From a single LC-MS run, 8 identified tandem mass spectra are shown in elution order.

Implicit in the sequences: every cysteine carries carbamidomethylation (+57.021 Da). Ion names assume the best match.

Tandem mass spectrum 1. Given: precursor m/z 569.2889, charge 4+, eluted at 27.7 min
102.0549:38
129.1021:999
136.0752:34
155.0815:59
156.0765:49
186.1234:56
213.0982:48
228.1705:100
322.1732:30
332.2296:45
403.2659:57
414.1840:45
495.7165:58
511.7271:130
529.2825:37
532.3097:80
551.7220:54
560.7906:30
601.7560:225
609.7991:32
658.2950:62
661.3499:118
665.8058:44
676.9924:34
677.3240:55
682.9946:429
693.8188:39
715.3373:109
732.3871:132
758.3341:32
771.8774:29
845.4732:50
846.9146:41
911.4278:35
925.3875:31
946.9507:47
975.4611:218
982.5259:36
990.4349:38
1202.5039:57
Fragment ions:
129.1021,y1-H2O
682.9946,y19 3+
975.4611,y18 2+
732.3871,y7
661.3499,y6
715.3373,b13 2+
228.1705,b2
532.3097,y5
155.0815,internal PG
403.2659,y4
186.1234,internal GK
845.4732,y8
946.9507,y17 2+
332.2296,y3
846.9146,y15 2+
102.0549,imm(E)
529.2825,y10 2+
911.4278,y16 2+
136.0752,imm(Y)
322.1732,y6-H2O 2+
771.8774,b14 2+
Candidates, best first:
- VKPGAENSRDYPDLAEEAGKK - near certain
Modified residues: none
Residues the ladder does not order: V1-K2, N7-Y11, P12-D13, G19-K21

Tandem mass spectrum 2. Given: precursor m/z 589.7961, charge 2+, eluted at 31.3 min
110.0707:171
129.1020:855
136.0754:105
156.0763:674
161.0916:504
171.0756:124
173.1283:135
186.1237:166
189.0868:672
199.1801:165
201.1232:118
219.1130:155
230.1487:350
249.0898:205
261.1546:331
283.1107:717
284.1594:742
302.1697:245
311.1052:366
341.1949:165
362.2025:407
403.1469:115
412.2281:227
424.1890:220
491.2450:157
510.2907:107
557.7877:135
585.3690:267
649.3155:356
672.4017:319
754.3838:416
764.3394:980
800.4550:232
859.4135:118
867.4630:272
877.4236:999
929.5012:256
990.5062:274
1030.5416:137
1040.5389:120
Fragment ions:
877.4236,y8
764.3394,y7
284.1594,b3-H2O
189.0868,b2
161.0916,a2
362.2025,y3
649.3155,y6
230.1487,internal TK
261.1546,y2
990.5062,y9
302.1697,b3
491.2450,y4
173.1283,internal SI-CO
171.0756,b2-H2O
201.1232,internal SI
859.4135,y8-H2O
403.1469,internal DSAE
Candidates, best first:
- TSILDSAETKN - near certain
Modified residues: none
Residues the ladder does not order: T1-S2, S6-A7, K10-N11

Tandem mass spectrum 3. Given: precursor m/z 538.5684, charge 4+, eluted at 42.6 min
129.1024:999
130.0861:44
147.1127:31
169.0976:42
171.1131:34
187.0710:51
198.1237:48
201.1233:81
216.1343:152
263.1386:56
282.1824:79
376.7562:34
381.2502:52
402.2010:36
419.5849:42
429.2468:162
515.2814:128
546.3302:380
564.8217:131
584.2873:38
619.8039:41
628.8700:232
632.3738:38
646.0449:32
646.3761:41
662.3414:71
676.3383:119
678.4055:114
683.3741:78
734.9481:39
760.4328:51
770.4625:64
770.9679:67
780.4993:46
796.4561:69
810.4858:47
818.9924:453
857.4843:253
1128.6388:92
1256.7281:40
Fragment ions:
129.1024,y1-H2O
818.9924,y15 2+
546.3302,y15 3+
857.4843,y7
628.8700,y11 2+
429.2468,y7 2+
216.1343,b2
564.8217,y10 2+
515.2814,b5
678.4055,y12 2+
1128.6388,y10
201.1233,internal VT
282.1824,internal IPA
683.3741,b7
796.4561,b8
770.9679,y14 2+ iso1
770.4625,y14 2+
381.2502,internal PALV
187.0710,internal AD
760.4328,y6
198.1237,b2-H2O
810.4858,y15-NH3 2+
130.0861,y1-NH3
419.5849,y11 3+
169.0976,internal PA
646.3761,y18 3+ iso1
1256.7281,y11
734.9481,y13 2+
632.3738,y5
402.2010,b4
646.0449,y18 3+
147.1127,y1
Candidates, best first:
- SKADIPALVKGTLPQERVTK - near certain
Modified residues: none
Residues the ladder does not order: S1-K2, A3-D4, G11-L13, E16-T19

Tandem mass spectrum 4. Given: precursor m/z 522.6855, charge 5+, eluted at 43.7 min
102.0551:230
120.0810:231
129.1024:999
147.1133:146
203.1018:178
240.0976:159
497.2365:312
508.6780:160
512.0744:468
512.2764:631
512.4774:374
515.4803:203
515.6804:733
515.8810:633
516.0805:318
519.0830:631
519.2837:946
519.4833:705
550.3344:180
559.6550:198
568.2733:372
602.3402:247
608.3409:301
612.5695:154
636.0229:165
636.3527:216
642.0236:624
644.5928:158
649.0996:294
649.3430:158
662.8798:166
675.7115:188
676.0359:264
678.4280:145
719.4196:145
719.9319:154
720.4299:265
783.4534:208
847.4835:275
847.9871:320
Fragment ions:
129.1024,y1-H2O
519.2837,prec-NH3 5+
519.4833,prec-NH3 5+ iso1
519.0830,prec-H2O 5+
642.0236,y15 3+
568.2733,b5-NH3
847.9871,y13 2+ iso1
497.2365,b4-NH3
608.3409,y14 3+
847.4835,y13 2+
120.0810,imm(F)
102.0551,imm(E)
783.4534,y12 2+
675.7115,y16 3+
550.3344,y4
662.8798,y10 2+
240.0976,b2-NH3
147.1133,y1
678.4280,y5
719.4196,y11 2+
Candidates, best first:
- QQKEATTEQQLKELFEKQKFK - near certain
Modified residues: none
Residues the ladder does not order: Q1-A5, K12-E16, Q18-F20

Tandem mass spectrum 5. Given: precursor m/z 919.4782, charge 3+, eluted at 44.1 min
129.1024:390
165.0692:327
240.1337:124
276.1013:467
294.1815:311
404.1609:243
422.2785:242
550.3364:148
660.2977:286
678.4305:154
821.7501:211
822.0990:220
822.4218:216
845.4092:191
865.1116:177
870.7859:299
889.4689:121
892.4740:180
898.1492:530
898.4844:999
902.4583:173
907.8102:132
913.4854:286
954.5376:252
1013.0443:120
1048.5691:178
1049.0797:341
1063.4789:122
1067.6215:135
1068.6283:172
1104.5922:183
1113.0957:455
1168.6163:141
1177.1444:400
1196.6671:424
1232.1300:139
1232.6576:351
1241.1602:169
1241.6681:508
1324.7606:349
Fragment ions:
898.4844,prec-CH4SO 3+ iso1
898.1492,prec-CH4SO 3+
276.1013,b2
1113.0957,y18 2+
1196.6671,y9
1177.1444,y19 2+
129.1024,y1-H2O
1232.6576,y20-NH3 2+
1324.7606,y10
1049.0797,y17 2+ iso1
294.1815,y2
913.4854,prec-H2O 3+
660.2977,b11 2+
954.5376,y7
404.1609,b3
422.2785,y3
845.4092,b14 2+
1104.5922,y18-NH3 2+
1048.5691,y17 2+
1068.6283,y8 iso1
1241.1602,y20 2+
678.4305,y5
550.3364,y4
1168.6163,y19-NH3 2+
1232.1300,b20 2+
1067.6215,y8
1063.4789,b9
1013.0443,y16 2+
Candidates, best first:
- M(ox)QQKEATTEQQLKELFEKQKFK - near certain
Modified residues: oxidation on M1
Residues the ladder does not order: M1-Q2, T7-E9, F16-E17, F21-K22

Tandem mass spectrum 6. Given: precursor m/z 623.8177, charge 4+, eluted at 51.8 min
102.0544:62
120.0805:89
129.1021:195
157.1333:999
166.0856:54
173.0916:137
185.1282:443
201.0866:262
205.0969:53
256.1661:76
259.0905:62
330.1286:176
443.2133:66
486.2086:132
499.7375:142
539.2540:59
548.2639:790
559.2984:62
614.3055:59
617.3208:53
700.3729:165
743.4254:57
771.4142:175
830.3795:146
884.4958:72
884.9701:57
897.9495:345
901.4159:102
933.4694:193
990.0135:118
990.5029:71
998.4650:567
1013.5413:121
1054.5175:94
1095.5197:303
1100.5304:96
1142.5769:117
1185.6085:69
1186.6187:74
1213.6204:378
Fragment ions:
157.1333,a2
548.2639,y10 2+
998.4650,y9
185.1282,b2
897.9495,y16 2+
1095.5197,y10
201.0866,internal AE
933.4694,y17 2+
330.1286,internal AEE
700.3729,internal PERGFL
830.3795,y7
499.7375,y9 2+
173.0916,internal AE-CO
486.2086,y4
990.0135,y18 2+
901.4159,y8
120.0805,imm(F)
256.1661,b3
443.2133,internal IAEE
259.0905,internal EE
102.0544,imm(E)
614.3055,y5
539.2540,y10-H2O 2+
205.0969,y1
Candidates, best first:
- AIAEELAPERGFLPPASEKHGSW - near certain
Modified residues: none
Residues the ladder does not order: A1-I2, P8-L13, S17-E18, H20-S22

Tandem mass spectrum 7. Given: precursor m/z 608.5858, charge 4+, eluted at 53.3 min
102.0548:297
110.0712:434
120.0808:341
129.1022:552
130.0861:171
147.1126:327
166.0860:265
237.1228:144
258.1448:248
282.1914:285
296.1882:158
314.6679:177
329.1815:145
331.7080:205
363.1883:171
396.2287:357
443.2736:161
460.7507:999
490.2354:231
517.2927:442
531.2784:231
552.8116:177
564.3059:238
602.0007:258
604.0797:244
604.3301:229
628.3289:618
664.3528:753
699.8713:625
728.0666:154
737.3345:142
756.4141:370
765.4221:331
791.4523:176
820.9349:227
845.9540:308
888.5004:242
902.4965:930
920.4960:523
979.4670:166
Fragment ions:
460.7507,b8 2+
902.4965,b16 2+
664.3528,y12 2+
699.8713,y13 2+
628.3289,y6
129.1022,y1-H2O
920.4960,b8
517.2927,b9 2+
110.0712,imm(H)
756.4141,y14 2+
396.2287,b7 2+
120.0808,imm(F)
765.4221,y21 3+
147.1126,y1
845.9540,b15 2+
102.0548,imm(E)
602.0007,b16 3+
258.1448,y2-H2O
604.0797,prec-H2O 4+
564.3059,b15 3+
531.2784,y5
604.3301,prec-NH3 4+
820.9349,y15 2+
331.7080,b6 2+
314.6679,y6 2+
552.8116,b10 2+
791.4523,b7
363.1883,y3
130.0861,y1-NH3
296.1882,b5 2+
Candidates, best first:
- HIRAIAEELAPERGFLPPASEK - near certain
Modified residues: none
Residues the ladder does not order: I2-I5, P11-F15, P18-A19, S20-E21

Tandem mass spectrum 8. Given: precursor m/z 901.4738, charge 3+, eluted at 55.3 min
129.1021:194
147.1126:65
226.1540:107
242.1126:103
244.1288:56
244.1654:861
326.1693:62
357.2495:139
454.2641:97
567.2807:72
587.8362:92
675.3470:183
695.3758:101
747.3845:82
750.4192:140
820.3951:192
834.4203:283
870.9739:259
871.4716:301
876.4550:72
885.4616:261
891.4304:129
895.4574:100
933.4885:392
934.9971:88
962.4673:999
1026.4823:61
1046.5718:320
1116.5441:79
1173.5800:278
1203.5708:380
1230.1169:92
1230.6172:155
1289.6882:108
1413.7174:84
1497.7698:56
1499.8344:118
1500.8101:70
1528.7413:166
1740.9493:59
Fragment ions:
962.4673,b9
244.1654,y2
933.4885,y9
1203.5708,b12
1046.5718,y10
871.4716,y17 2+ iso1
834.4203,y8
1173.5800,b23 2+
885.4616,b17 2+
870.9739,y17 2+
129.1021,y1-H2O
820.3951,b7
1528.7413,b15
1230.6172,b24 2+ iso1
750.4192,y14 2+
357.2495,y3
891.4304,b8
1499.8344,y14
1289.6882,y12
226.1540,y2-H2O
242.1126,internal PGS
454.2641,y4-H2O
587.8362,y11 2+
1230.1169,b24 2+
934.9971,b18 2+
1413.7174,b14
747.3845,y7
1116.5441,b11
876.4550,b17-H2O 2+
567.2807,internal PGSPLD
147.1126,y1
326.1693,internal PLD
1740.9493,y17
244.1288,internal DK
Candidates, best first:
- SFRVSQDAAPGSPLDKLVSSTSDLPK - near certain
Modified residues: none
Residues the ladder does not order: S1-D7, P10-G11, P13-L14, S20-D23

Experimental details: Derived from Homo sapiens. Fragmentation = HCD.